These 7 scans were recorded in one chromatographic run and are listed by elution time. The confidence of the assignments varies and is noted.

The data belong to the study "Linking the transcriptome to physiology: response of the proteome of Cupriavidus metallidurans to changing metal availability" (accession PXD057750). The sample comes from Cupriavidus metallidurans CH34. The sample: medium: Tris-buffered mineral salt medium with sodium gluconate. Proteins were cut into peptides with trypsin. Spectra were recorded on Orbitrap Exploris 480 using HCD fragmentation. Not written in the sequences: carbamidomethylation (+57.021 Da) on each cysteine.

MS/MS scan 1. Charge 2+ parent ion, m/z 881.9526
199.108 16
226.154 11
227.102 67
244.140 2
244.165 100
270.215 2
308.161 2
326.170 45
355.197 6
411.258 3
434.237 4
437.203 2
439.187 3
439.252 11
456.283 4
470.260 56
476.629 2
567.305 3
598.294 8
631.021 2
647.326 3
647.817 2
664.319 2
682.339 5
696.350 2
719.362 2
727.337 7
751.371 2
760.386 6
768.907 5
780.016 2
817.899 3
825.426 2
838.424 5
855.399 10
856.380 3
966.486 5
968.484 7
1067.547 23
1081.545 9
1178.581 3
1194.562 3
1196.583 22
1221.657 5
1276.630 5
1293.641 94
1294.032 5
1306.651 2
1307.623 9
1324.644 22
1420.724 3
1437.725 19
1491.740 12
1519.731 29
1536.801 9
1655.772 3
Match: PEVLQETQRPDPEPK
How sure: confident, 99%
Modifications: none
Calculated monoisotopic mass: 1761.8897 Da
Backbone bonds with an ion: 9 of 14
Ion assignments:
- y2, 244.17
- y4, 470.26
- y6, 682.34
- y8, 966.49
- y9, 1067.55
- y10, 1196.58
- y11, 1324.64
- y12, 1437.73
- y12++, 719.36
- y13, 1536.80
- y13++, 768.91
- b2, 227.10
- b3, 326.17
- b4, 439.25
- b5, 567.31
- b6, 696.35
- b9, 1081.55
- b11, 1293.64
- b11++, 647.33
- b13, 1519.73
- b13++, 760.39
- y2-H2O, 226.15
- y3-H2O, 355.20
- y6-H2O, 664.32
- y10-H2O, 1178.58
- y11-H2O, 1306.65
- y11-NH3, 1307.62
- y12-NH3, 1420.72
- b3-H2O, 308.16
- b11-NH3, 1276.63
- b13-H2O++, 751.37
- a2, 199.11
- a4, 411.26
- a13, 1491.74

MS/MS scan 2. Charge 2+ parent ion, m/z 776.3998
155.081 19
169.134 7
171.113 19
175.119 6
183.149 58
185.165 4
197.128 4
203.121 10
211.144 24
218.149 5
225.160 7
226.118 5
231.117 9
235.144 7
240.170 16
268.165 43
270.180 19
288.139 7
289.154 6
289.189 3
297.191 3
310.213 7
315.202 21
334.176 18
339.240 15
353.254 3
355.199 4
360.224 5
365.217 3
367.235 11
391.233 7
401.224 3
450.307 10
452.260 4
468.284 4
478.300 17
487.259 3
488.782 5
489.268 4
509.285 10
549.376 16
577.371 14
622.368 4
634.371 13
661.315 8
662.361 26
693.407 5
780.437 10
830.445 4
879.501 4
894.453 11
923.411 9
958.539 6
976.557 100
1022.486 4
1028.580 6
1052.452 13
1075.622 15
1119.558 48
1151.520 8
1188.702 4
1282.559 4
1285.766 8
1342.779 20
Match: VAYVPGAPFYAGSPR
How sure: likely, 65%
Competing matches: something unlisted (unlikely, 35%)
Ion assignments:
- y1, 175.12
- y5, 487.26
- y8, 894.45
- y11, 1119.56
- b2, 171.11
- b3, 334.18

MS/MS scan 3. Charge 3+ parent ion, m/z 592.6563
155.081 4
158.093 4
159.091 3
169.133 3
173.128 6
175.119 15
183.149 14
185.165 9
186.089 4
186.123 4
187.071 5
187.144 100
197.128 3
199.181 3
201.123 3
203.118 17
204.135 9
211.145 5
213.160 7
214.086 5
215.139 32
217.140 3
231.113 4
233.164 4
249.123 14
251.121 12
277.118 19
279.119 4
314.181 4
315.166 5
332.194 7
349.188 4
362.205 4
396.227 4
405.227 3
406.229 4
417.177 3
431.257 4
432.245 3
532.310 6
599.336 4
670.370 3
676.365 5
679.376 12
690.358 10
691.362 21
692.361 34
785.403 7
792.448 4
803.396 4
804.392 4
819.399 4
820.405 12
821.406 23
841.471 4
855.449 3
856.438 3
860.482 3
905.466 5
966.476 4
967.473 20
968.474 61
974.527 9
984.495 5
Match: KDLLEAN(deam)AQIFTVQGK
How sure: confident, 98%
Modifications: deamidation on N7
Calculated monoisotopic mass: 1774.9465 Da
Backbone bonds with an ion: 10 of 15
Ion assignments:
- y2, 204.14
- y3, 332.19
- y4, 431.26
- y5, 532.31
- y6, 679.38
- y7, 792.45
- b5, 599.34
- b6, 670.37
- b7, 785.40
- b8, 856.44
- b9, 984.50
- y2-H2O, 186.12
- y3-H2O, 314.18
- y3-NH3, 315.17
- y9-NH3, 974.53
- b9-H2O, 966.48
- b9-NH3, 967.47

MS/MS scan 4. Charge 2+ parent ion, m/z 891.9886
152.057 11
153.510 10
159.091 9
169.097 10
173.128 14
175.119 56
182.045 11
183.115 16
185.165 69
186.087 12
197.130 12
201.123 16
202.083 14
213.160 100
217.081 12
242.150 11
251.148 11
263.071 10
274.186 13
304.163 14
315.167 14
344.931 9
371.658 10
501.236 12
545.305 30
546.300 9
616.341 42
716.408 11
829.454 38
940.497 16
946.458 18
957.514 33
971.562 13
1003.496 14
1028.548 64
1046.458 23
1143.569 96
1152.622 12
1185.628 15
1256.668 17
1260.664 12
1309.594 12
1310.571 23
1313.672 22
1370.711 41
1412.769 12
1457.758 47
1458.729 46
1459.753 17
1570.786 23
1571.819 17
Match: IVLSGGLN(deam)AQNVAGAIER
How sure: confident, 99%
Modifications: deamidation on N8
Calculated monoisotopic mass: 1781.9636 Da
Backbone bonds with an ion: 13 of 17
Ion assignments:
- y1, 175.12
- y2, 304.16
- y5, 545.31
- y6, 616.34
- y8, 829.45
- y9, 957.51
- y10, 1028.55
- y11, 1143.57
- y12, 1256.67
- y13, 1313.67
- y14, 1370.71
- y15, 1457.76
- b2, 213.16
- y9-NH3, 940.50
- a2, 185.17
- internal LS-CO, 173.13
- internal LS-H2O, 183.12
- internal LS, 201.12
- internal SGG, 202.08
- internal GAI, 242.15
- internal LSGG, 315.17

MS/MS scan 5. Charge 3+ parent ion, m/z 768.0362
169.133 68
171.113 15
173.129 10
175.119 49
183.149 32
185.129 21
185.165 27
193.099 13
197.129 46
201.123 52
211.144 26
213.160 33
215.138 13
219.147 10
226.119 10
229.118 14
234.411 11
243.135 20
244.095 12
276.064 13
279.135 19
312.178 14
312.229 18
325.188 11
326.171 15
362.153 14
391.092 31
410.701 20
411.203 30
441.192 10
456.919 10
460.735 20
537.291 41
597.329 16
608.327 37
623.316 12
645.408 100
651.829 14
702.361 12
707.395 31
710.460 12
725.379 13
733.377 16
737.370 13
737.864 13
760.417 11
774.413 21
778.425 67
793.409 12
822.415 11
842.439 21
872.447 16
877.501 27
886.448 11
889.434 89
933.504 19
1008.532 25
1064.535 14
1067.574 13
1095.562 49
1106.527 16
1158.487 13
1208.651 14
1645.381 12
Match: ALCDDIAN(deam)GYISMVAVAPQHR
How sure: probable, 90%
Modifications: deamidation on N8
Calculated monoisotopic mass: 2301.0882 Da
Backbone bonds with an ion: 11 of 20
Ion assignments:
- y1, 175.12
- y2, 312.18
- y4, 537.29
- y5, 608.33
- y6, 707.40
- y7, 778.43
- y8, 877.50
- y9, 1008.53
- y10, 1095.56
- y11, 1208.65
- b2, 185.13
- internal AN(deam)G, 244.10
- internal CDD, 391.09

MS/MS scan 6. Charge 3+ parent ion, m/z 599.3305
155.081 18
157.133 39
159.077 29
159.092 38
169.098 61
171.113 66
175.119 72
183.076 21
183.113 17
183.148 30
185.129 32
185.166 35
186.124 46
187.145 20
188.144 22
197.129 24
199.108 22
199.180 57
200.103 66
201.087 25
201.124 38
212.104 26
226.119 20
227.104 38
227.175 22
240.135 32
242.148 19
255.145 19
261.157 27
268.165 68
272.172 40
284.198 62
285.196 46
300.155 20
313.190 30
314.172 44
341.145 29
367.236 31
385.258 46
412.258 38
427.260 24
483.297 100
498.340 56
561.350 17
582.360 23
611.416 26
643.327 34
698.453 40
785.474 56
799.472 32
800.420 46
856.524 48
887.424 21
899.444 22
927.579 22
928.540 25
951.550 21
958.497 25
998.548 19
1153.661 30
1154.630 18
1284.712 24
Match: AQLGLCPEAASSLLLPR
How sure: confident, 99%
Modifications: only the fixed ones
Calculated monoisotopic mass: 1794.9662 Da
Backbone bonds with an ion: 13 of 16
Ion assignments:
- y1, 175.12
- y2, 272.17
- y3, 385.26
- y4, 498.34
- y5, 611.42
- y6, 698.45
- y7, 785.47
- y8, 856.52
- y9, 927.58
- y11, 1153.66
- b2, 200.10
- b3, 313.19
- b5, 483.30
- b6, 643.33
- y2-NH3, 255.15
- b2-NH3, 183.08
- a3, 285.20
- internal LGL, 284.20
- internal QLGL, 412.26

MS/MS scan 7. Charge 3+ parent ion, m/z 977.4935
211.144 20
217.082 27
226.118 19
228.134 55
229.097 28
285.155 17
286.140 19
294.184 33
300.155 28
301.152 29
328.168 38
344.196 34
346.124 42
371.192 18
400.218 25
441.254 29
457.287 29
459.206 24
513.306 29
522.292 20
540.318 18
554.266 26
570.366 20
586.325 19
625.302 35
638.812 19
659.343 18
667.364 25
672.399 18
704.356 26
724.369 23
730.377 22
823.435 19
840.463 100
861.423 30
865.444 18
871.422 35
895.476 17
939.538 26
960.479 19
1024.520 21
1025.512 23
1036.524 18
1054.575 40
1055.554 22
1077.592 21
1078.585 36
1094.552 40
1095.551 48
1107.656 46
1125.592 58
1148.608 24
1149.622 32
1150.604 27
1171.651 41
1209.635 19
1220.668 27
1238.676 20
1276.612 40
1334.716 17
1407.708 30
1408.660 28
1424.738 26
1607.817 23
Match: NLGFDPLKDFEMVGEIADVPMVLVGN(-nh3)K
How sure: likely, 75%
Competing matches: something unlisted (unlikely, 25%)
Ion assignments:
- y3, 301.15
- y4, 400.22
- y5, 513.31
- y8, 840.46
- y9, 939.54
- y10, 1054.58
- y11, 1125.59
- y12, 1238.68
- y14, 1424.74
- b2, 228.13
- b3, 285.16
- b11, 1276.61
- b11++, 638.81
- b20++, 1094.55
- y2-H2O, 226.12
- y8-NH3, 823.44
- y12-H2O, 1220.67
- y14-NH3, 1407.71
- y14-NH3++, 704.36
- internal VGE, 286.14
- internal GEI, 300.16
- internal VPM, 328.17
- internal GEIA, 371.19
- internal PMVL, 441.25
- internal PMVLV, 540.32
- internal PLKDFE, 730.38